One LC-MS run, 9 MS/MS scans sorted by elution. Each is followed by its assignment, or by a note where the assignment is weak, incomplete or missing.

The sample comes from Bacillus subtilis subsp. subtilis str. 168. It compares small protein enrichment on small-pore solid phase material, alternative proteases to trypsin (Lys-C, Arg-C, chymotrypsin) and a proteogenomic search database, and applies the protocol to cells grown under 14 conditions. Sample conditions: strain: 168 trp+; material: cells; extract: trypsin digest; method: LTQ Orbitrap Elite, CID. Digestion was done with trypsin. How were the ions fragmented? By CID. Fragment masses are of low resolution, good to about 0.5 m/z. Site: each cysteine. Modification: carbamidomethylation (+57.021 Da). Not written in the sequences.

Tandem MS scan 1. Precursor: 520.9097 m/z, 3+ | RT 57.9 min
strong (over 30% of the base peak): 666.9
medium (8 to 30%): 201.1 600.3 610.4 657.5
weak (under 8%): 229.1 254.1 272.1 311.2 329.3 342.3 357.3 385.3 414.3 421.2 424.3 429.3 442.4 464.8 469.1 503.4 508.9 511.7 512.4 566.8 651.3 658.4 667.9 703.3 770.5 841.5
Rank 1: DILSMHCSANVGEK (0.60)
Neutral mass: 1559.707 Da
Peak assignments: a2 (201.1), b2 (229.1), y10^2+ (566.8), y6-NH3 (600.3), y11^2+ (610.4), y12^2+ (666.9)

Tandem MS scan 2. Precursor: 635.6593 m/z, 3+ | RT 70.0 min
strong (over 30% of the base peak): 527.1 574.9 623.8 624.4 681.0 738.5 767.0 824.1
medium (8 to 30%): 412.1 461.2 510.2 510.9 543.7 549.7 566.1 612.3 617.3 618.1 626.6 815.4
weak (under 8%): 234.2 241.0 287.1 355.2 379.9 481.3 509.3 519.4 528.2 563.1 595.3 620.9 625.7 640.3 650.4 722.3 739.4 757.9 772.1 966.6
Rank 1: EENGDIVQVYKPIGESK (0.99)
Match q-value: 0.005
Neutral mass: 1903.956 Da
Residues the ladder does not order: K11-G14, S16-K17
Peak assignments: y2 (234.2), b2-H2O (241.0), b3-H2O (355.2), y7^2+ (379.9), b4-H2O (412.1), y8^2+ (461.2), y9^2+ (510.9), b5-H2O (527.1), y15^3+ (549.7), y10^2+ (574.9), y6-H2O (612.3), y11^2+ (624.4), b6-H2O (640.3), y12^2+ (681.0), y13^2+ (738.5), y14-H2O^2+ (757.9), y14^2+ (767.0), b14^2+ (772.1), y15^2+ (824.1)

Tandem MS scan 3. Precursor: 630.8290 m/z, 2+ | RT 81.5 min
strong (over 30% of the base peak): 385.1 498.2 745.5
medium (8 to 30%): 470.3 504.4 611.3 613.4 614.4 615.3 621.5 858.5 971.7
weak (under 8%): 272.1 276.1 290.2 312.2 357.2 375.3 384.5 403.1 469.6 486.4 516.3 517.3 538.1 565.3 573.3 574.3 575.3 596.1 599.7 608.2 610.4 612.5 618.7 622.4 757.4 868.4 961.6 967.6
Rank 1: ECLILQEVEK (0.99)
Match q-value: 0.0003
Neutral mass: 1259.643 Da
Residues the ladder does not order: E1-C2, L5-Q6, E7-V8, E9-K10
Peak assignments: b2-H2O (272.1), y2 (276.1), b2 (290.2), y3-H2O (357.2), b3-H2O (385.1), b3 (403.1), b4-H2O (498.2), y4 (504.4), b4 (516.3), b5-H2O (611.3), y5-H2O (614.4), y5-NH3 (615.3), y6 (745.5), b6 (757.4), y7 (858.5), b7-H2O (868.4), b8-H2O (967.6), y8 (971.7)

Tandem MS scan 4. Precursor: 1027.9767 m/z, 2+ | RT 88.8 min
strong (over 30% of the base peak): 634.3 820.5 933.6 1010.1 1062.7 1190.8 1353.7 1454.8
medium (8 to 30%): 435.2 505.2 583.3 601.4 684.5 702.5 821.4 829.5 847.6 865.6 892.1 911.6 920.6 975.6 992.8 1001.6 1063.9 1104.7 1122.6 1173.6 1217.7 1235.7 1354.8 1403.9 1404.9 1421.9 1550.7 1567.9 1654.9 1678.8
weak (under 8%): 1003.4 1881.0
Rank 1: SQGQSLTYQELWEQSDR (0.99)
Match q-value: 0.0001
Neutral mass: 2053.939 Da
Residues the ladder does not order: S1-Q2, S15-D16
Peak assignments: y4 (505.2), b6-H2O (583.3), b6 (601.4), y5 (634.3), b7-H2O (684.5), b7 (702.5), y6 (820.5), y6 isotope (821.4), b8-H2O (847.6), b8 (865.6), y14^2+ (892.1), y15-H2O^2+ (911.6), y15^2+ (920.6), y7 (933.6), b9-H2O (975.6), y8 (1062.7), b10-H2O (1104.7), b10 (1122.6), y9-NH3 (1173.6), y9 (1190.8), b11-H2O (1217.7), b11 (1235.7), y10 (1353.7), y10 isotope (1354.8), b12-H2O (1403.9), b12-H2O isotope (1404.9), b12 (1421.9), y11 (1454.8), b13 (1550.7), y12 (1567.9), y13 (1654.9), b14 (1678.8), b16 (1881.0)

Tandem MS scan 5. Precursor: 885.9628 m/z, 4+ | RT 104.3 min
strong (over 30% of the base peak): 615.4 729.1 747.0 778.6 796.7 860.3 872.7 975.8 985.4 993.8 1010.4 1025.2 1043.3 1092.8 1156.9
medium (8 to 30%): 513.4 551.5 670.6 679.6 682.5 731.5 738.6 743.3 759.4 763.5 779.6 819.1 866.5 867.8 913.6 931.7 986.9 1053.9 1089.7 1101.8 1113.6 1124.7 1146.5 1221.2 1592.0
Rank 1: AVVLARPDEQGNLEVCAYVVQKPGSEFAPAGLR (0.90)
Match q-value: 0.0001
Neutral mass: 3539.822 Da
Residues the ladder does not order: A1-L4, A5-N12, C16-Y18, P23-E26, P29-R33
Peak assignments: y5 (513.4), y11^2+ (551.5), y12^2+ (615.4), y13^2+ or a7 (679.6), b13^2+ (682.5), y14^2+ (729.1), y7 (731.5), b14^2+ (747.0), y15^2+ (778.6), b15^2+ (796.7), y8 or y16^2+ (860.3), y18^2+ (975.8), b27^3+ (986.9), b18^2+ (993.8), b28^3+ (1010.4), y19^2+ (1025.2), b19^2+ (1043.3), y29^3+ (1053.9), y20^2+ (1089.7), b20^2+ (1092.8), y11 (1101.8), y21^2+ (1146.5), b21^2+ (1156.9), b15 (1592.0)

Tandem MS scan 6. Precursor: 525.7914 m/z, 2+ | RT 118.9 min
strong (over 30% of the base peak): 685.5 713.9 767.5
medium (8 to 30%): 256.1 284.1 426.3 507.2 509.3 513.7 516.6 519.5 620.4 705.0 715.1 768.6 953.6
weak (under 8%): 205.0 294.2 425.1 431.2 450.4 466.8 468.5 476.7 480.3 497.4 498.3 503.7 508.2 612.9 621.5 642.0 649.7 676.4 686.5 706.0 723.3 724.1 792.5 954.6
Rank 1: PWFGLGVFK (0.99)
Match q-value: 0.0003
Neutral mass: 1049.568 Da
Residues the ladder does not order: G4-L5, G6-V7, F8-K9
Peak assignments: a2 (256.1), b2 (284.1), y2 (294.2), b3 (431.2), y4 (450.4), y6 (620.4), y6 isotope (621.5), y7 (767.5), y7 isotope (768.6), y8 (953.6), y8 isotope (954.6)

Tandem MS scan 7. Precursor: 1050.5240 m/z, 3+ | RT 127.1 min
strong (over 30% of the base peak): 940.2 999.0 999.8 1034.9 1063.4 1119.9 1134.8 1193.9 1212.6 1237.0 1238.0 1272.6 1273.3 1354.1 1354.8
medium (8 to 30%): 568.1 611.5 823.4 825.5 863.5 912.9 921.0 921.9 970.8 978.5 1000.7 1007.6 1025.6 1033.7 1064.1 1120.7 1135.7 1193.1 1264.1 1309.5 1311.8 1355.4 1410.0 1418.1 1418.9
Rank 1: DTVQYASFLGAGVYDHYQPVIVDHVISR (0.99)
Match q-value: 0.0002
Neutral mass: 3148.550 Da
Residues the ladder does not order: D1-T2, Y14-Q18, P19-I21, H24-R28
Peak assignments: y10^2+ (568.1), y5 (611.5), y7 (825.5), y15^2+ (921.0), y16^2+ (970.8), y26^3+ (978.5), y17^2+ (999.0), b9-H2O (1007.6), b9 (1025.6), y18^2+ (1034.9), y19^2+ (1063.4), y20^2+ (1119.9), y10 (1134.8), y10 isotope (1135.7), y21^2+ (1193.1), b22^2+ (1212.6), y22^2+ (1237.0), y23^2+ (1272.6), b13 (1309.5), y24^2+ (1354.1), y25^2+ (1418.1)

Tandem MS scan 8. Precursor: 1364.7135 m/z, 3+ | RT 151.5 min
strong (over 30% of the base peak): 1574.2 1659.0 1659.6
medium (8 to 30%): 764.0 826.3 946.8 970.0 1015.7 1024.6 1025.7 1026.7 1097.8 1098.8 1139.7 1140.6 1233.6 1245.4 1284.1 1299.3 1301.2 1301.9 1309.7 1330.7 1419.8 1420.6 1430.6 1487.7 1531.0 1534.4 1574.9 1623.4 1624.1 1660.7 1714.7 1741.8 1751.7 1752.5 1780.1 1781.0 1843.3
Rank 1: LEQYGGQAVSSIEELMETCDIVIATTGVPGLIKPAFVR (0.90)
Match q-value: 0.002
Neutral mass: 4091.119 Da
Residues the ladder does not order: L1-Y4, G6-Q7, S10-I12, L15-I23, A24-V28, P29-K33, P34-R38
Peak assignments: y15^2+ (764.0), y10 (1097.8), b12 (1233.6), b23^2+ or y36^3+ (1284.1), y24^2+ (1301.2), y26^2+ (1430.6), y29^2+ (1574.2), y30^2+ (1623.4), y31^2+ (1659.0), y33^2+ (1751.7), b33^2+ (1752.5), y34^2+ (1780.1)

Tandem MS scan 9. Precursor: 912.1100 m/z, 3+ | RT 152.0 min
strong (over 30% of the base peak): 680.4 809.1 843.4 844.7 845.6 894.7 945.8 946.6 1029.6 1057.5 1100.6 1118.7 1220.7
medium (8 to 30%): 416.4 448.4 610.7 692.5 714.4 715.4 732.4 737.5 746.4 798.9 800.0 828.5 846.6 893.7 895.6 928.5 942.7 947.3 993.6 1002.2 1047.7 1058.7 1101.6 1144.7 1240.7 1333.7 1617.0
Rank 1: EFNIDLITTAPSVIYDVYMTDGEK (0.99)
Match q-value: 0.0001
Neutral mass: 2733.308 Da
Residues the ladder does not order: E1-L6, P11-V13, M19-T20, D21-K24
Peak assignments: y4 (448.4), y6 (680.4), b13-H2O^2+ (692.5), b6-H2O (714.4), b6 (732.4), y14-H2O^2+ (800.0), y14^2+ (809.1), b7-NH3 (828.5), y7 (843.4), y15^2+ (844.7), y16^2+ (894.7), b8-H2O (928.5), y8 (942.7), y17^2+ (945.8), y18^2+ (1002.2), b9-H2O (1029.6), b9 (1047.7), y9 (1057.5), b10-H2O (1100.6), b10 (1118.7), y10 (1220.7), y11 (1333.7), y14 (1617.0)